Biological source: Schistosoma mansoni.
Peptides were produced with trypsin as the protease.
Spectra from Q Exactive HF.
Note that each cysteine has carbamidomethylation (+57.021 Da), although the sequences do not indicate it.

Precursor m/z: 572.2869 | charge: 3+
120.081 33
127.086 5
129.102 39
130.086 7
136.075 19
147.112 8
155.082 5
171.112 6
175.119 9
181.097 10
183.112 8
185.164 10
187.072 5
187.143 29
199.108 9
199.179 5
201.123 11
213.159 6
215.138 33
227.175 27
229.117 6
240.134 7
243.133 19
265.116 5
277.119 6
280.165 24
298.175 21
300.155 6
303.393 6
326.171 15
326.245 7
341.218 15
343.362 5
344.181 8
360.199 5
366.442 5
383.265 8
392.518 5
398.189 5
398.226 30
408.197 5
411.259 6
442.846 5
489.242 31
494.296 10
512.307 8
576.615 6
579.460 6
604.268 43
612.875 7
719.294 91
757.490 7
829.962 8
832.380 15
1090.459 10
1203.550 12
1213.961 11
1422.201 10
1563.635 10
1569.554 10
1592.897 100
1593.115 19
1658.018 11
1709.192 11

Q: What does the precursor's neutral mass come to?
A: 1713.839 Da = 3 × (m/z − 1.00728).

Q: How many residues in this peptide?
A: It has 15 residues.

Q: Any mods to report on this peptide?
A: The answer is no.

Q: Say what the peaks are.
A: 175.119: y1+, 360.199: y3+, 489.242: y4+, 604.268: y5+, 719.294: y6+, 832.380: y7+, 1090.459: y9+, 1203.550: y10+, 215.138: b2+, 512.307: b5+, 494.296: b5-H2O+, 187.143: a2+, 280.165: int. PTV-H2O, 298.175: int. PTV, 300.155: int. TPT, 411.259: int. PTVI

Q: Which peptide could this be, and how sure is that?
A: ITPTVIEEIDDENAR
Posterior probability: 0.99

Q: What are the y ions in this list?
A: y1, y3, y4, y5, y6, y7, y9 and y10.

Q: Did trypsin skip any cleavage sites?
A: The peptide contains none.

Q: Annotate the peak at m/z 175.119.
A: m/z 175.119 is y1+: the last residue (R), charge 1+.

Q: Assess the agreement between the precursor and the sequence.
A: Compared with the calculated m/z (572.2880), the error amounts to -1.9 ppm.